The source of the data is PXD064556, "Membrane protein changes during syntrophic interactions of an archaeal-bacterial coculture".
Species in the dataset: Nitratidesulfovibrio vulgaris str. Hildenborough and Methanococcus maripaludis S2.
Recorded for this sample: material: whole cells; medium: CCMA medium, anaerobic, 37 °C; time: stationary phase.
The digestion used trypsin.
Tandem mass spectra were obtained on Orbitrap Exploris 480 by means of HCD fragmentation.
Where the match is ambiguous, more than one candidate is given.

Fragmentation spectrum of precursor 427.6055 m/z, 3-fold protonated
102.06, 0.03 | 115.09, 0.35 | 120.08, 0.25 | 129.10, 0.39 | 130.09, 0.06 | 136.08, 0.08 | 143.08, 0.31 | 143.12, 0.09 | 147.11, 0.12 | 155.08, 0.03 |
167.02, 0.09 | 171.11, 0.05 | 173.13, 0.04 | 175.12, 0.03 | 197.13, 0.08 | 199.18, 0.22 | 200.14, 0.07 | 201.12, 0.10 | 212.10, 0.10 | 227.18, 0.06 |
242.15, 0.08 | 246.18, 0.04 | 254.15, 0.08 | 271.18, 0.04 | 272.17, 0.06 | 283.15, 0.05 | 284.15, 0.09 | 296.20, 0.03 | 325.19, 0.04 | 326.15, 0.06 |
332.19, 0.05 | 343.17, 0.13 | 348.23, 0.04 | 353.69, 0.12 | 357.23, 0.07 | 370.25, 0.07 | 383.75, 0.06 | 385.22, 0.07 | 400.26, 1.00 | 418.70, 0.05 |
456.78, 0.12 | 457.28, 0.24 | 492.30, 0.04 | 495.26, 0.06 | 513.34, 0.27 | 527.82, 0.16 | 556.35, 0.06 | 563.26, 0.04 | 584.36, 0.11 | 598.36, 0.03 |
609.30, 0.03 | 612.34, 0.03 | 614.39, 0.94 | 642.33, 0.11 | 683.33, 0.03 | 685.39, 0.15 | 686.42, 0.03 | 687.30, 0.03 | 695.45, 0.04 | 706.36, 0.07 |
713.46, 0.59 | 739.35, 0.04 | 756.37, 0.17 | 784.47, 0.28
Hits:
1) LLAAKVEVPNVK [99%]
Formula: C59H105N15O16
Monoisotopic mass: 1279.7864 Da
Precursor mass error: +6.5 ppm
Cleavages seen: 10 of 11
Observed mass: 1279.795 Da
Peak identities:
* 147.11 = y1
* 246.18 = y2
* 457.28 = y4
* 556.35 = y5
* 685.39 = y6
* 784.47 = y7
* 456.78 = y8 2+
* 492.30 = y9 2+
* 527.82 = y10 2+
* 584.36 = y11 2+
* 227.18 = b2
* 129.10 = y1-H2O
* 130.09 = y1-NH3
* 199.18 = a2
* 102.06 = imm E
Likely also present: AAVTIPGVK/2 at m/z 428.27, with b2 143.08, b3 242.15, y4 400.26, y5 513.34, y6 614.39, y7 713.46